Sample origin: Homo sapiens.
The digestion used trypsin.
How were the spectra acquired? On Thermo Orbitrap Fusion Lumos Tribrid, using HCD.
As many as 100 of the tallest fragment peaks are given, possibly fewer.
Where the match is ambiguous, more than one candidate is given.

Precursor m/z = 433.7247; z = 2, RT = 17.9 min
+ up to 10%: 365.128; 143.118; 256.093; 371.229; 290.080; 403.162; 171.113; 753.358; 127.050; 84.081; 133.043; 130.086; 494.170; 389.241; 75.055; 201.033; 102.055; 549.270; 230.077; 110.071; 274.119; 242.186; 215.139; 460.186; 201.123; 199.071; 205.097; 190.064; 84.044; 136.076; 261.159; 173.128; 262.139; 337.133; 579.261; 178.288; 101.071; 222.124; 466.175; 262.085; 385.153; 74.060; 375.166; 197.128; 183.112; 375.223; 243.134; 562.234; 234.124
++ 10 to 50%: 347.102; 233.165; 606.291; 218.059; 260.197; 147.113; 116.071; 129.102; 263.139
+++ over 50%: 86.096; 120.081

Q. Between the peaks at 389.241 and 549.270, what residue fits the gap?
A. Delta = 160.029; match: cysteine (C) with carbamidomethylation (residue mass 160.031).

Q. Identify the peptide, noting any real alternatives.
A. LFGC[+57.0215]ELK
Estimated probability: 0.99
Other candidates: none in contention

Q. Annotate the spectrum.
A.
84.044 → imm. E-H2O
84.081 → imm. K-NH3
86.096 → imm. L/I
102.055 → imm. E
120.081 → imm. F
129.102 → y1-H2O
130.086 → y1-NH3
133.043 → imm. C(cam)
147.113 → y1
190.064 → GC[+57.0215]-CO internal
205.097 → FG internal
215.139 → EL-CO internal
218.059 → GC[+57.0215] internal
233.165 → a2
242.186 → y2-H2O
243.134 → EL internal
260.197 → y2
261.159 → b2
262.085 → C[+57.0215]E-CO internal
290.080 → C[+57.0215]E internal
347.102 → GC[+57.0215]E internal
365.128 → FGC[+57.0215] internal
371.229 → y3-H2O
385.153 → C[+57.0215]EL-H2O internal
389.241 → y3
403.162 → C[+57.0215]EL internal
460.186 → GC[+57.0215]EL internal
494.170 → FGC[+57.0215]E internal
549.270 → y4
606.291 → y5
753.358 → y6

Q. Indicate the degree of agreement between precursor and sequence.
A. Calculated m/z 433.7257 implies an error of -2.2 ppm.

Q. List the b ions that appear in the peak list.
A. b2.

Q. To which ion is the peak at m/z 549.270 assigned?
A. It is y4 at m/z 549.270: the last 4 residues (CELK), charge 1+.